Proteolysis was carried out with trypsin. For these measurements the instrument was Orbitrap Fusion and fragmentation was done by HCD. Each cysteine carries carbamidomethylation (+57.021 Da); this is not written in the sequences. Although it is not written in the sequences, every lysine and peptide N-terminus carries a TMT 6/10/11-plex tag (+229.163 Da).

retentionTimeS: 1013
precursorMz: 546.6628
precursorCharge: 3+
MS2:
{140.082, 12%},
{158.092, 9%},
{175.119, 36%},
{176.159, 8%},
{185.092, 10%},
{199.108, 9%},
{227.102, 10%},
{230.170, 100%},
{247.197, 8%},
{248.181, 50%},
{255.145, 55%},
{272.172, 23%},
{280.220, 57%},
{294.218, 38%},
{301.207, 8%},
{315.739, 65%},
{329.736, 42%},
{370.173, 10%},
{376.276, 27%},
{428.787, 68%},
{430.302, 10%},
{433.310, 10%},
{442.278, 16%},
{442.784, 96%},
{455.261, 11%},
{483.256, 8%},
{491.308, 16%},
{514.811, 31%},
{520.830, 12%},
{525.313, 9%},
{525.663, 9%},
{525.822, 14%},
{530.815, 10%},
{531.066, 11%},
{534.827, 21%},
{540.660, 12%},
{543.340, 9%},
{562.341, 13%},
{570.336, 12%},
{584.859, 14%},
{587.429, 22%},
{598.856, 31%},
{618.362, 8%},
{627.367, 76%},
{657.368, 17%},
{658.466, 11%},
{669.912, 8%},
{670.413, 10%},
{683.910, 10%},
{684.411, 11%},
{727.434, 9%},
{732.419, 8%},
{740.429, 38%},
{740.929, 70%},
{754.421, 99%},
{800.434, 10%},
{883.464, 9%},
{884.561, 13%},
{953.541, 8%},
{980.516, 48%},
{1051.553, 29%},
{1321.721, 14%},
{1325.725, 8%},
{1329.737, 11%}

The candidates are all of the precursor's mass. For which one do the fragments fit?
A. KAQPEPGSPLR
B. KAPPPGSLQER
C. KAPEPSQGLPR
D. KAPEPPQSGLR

Option C, KAPEPSQGLPR. Number of matched b and y ions: 8 for A, 8 for B, 20 for C and 13 for D.

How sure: 0.99
Annotated peaks: y1-NH3 = 158.092; y1 = 175.119; int. PS = 185.092; int. PE-CO = 199.108; int. PE = 227.102; intact tag = 230.170; y2-NH3 = 255.145; y2 = 272.172; b1++ = 294.218; b2++ = 329.736; int. PSQG = 370.173; y4 = 442.278; b4++ = 442.784; int. PSQGL = 483.256; b5++ = 491.308; b6-H2O++ = 525.822; b6++ = 534.827; p-H2O+++ = 540.660; y5 = 570.336; b1 = 587.429; b7++ = 598.856; b8-H2O++ = 618.362; b8++ = 627.367; y6 = 657.368; b2 = 658.466; b9++ = 683.910; b9++ isotope = 684.411; y7 = 754.421; y8 = 883.464; b4 = 884.561; y9 = 980.516; y10 = 1051.553